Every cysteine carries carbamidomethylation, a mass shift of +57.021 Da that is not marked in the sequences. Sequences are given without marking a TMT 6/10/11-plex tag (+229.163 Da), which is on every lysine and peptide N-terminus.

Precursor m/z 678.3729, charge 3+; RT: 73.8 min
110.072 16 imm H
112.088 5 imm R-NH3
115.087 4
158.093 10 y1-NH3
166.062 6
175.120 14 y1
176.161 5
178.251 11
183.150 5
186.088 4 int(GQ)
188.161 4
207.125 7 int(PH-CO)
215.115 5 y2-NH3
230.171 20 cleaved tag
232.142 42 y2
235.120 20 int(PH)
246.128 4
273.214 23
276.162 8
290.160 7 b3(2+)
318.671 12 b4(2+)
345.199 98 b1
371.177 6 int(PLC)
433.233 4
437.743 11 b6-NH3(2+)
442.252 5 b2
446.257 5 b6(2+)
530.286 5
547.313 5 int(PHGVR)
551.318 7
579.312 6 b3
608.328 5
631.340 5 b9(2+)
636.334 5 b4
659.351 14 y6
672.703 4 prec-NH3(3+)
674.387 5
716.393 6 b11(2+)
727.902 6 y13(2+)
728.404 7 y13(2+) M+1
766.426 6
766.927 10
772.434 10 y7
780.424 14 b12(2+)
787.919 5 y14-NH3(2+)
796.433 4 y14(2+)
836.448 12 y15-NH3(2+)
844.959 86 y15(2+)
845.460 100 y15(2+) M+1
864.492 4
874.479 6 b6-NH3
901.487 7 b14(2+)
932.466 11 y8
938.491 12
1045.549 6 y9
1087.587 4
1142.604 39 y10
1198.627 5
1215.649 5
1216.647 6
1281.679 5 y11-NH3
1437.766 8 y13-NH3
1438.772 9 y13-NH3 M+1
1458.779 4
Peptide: DPHGVRPLCIGQLEGR (0.99)
PTMs: only the fixed ones
Formula: C84[13C]4H146N27[15N]O25S
Calculated monoisotopic mass: 2032.0839 Da
Matched intensity: 81%
Bond coverage: 13 of 15
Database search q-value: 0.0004
Species: Desulfitobacterium hafniense
Observed mass: 2032.097 Da
Residues whose order the peaks leave open: V5-R6, L13-E14

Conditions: This sample is of Desulfitobacterium hafniense DCB-2 origin. Sample details: strain: DCB-2; material: cells; extract: OFF-Gel peptide fraction; fraction: 09. For digestion, trypsin was used. Mass spectrometer: Orbitrap Fusion Lumos. Fragmentation method: HCD.